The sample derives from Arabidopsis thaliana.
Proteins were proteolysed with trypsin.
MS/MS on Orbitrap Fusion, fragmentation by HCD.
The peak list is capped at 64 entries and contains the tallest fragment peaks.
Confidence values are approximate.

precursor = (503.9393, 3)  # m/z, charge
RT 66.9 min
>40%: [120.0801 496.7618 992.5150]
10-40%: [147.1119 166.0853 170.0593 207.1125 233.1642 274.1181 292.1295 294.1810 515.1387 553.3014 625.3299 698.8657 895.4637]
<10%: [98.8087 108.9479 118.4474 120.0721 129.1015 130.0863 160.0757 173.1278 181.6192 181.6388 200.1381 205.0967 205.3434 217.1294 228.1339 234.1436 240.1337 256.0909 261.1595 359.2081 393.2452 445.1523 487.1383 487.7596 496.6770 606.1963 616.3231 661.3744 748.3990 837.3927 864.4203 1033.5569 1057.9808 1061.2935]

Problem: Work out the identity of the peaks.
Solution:
y_9	992.5150
y_9++	496.7618
imm F	120.0801
y_12++	625.3299
a_2	233.1642
internal FGS	292.1295
y_8	895.4637
y_13++	698.8657
internal FGS-H2O	274.1181
y_10++	553.3014
y_1	147.1119
internal FG	205.0967
y_1-NH3	130.0863
b_2	261.1595
y_9-H2O++	487.7596
y_1-H2O	129.1015
y_7	748.3990
y_2	234.1436
y_12-H2O++	616.3231

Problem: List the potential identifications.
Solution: IFGSLPFSRPSSSK (near certain)